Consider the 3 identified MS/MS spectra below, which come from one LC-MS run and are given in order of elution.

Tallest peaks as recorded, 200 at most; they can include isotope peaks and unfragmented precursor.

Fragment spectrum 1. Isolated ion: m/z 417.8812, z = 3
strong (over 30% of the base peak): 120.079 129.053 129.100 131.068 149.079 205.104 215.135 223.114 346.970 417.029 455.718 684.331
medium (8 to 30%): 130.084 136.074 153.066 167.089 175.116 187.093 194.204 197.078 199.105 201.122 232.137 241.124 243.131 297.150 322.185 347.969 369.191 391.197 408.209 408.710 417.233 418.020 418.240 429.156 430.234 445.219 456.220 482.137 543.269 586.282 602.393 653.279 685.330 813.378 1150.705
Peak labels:
175.116 y1
232.137 y2
369.191 y3
684.331 y6
813.378 y7
455.718 y8^2+
243.131 b2
215.135 a2
429.156 internal PESD
456.220 y8^2+ M+1
685.330 y6 M+1
Sequence: EIVPESDIHGR (prob. 99%)
Formula: C53H86N16O19
Bond coverage: 7 of 10
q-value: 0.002
Observed mass: 1250.622 Da

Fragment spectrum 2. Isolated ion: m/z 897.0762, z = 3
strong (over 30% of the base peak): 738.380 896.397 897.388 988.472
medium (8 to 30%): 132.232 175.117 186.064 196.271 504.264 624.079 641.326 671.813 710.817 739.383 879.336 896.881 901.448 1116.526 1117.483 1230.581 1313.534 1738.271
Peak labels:
175.117 y1
504.264 y4
641.326 y5
738.380 y6
901.448 y7
988.472 y8
1116.526 y10
1230.581 y11
739.383 y6 M+1
Sequence: GTEQYHSQGETLQNGASYPHSLER (prob. 90%)
Formula: C113H169N35O42
Bond coverage: 8 of 23
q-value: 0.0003
Observed mass: 2688.207 Da

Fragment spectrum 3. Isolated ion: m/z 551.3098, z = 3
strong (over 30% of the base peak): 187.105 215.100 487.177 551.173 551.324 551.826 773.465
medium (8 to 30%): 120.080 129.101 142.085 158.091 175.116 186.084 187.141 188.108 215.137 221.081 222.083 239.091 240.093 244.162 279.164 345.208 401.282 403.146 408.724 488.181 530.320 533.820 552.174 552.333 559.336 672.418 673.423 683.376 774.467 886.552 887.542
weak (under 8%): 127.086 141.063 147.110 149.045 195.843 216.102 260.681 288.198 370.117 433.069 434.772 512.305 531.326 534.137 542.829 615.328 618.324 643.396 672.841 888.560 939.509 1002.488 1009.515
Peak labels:
175.116 y1
288.198 y2
401.282 y3
530.320 y4
643.396 y5
186.084 b2
683.376 b6
512.305 y4-18
158.091 a2
531.326 y4 M+1
Sequence: NALRIDPDNLEILR (prob. 90%)
Formula: C71H122N22O23
Bond coverage: 7 of 13
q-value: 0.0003
Observed mass: 1650.908 Da

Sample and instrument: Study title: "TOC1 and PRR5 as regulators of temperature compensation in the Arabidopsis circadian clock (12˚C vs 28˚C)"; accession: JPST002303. The biological source of the sample is Arabidopsis thaliana. Protease: trypsin. Fragmentation by HCD; spectra measured on Orbitrap Exploris 480.